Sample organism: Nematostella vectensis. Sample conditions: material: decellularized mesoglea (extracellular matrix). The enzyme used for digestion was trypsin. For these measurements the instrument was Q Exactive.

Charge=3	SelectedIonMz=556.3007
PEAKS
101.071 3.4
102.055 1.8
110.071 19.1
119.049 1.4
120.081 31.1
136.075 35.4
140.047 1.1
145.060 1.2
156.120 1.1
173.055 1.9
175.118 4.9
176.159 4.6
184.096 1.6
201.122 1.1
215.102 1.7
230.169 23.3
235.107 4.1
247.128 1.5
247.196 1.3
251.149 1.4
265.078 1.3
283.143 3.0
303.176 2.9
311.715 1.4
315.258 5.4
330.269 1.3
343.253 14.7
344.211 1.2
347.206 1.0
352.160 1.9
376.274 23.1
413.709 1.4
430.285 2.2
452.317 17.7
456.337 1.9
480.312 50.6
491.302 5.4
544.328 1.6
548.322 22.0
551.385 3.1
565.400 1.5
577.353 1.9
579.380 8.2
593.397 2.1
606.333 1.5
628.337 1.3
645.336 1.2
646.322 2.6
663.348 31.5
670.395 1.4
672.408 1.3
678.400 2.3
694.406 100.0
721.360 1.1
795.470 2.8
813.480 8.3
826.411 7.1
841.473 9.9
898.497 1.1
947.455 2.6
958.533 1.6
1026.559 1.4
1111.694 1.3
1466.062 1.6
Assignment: [+229.1629]-LHVDFYDGDK[+229.1629] (99%)
Modifications: a TMT 6/10/11-plex tag on the N-terminus and a TMT 6/10/11-plex tag on K10
Monoisotopic mass: 1665.8768 Da
Share of listed intensity explained: 85%
Bonds covered: 9 of 9
Residues whose order the peaks leave open: none
Peak labels:
* 110.071 = imm. H
* 120.081 = imm. F
* 136.075 = imm. Y
* 145.060 = internal DG-CO
* 173.055 = internal DG
* 215.102 = internal VD
* 230.169 = tag ion
* 315.258 = a1
* 343.253 = b1
* 352.160 = internal HVD
* 376.274 = y1
* 413.709 = y5²⁺
* 452.317 = a2
* 480.312 = b2
* 491.302 = y2
* 548.322 = y3
* 551.385 = a3
* 579.380 = b3
* 645.336 = y4-H2O
* 663.348 = y4
* 694.406 = b4
* 813.480 = a5
* 826.411 = y5
* 841.473 = b5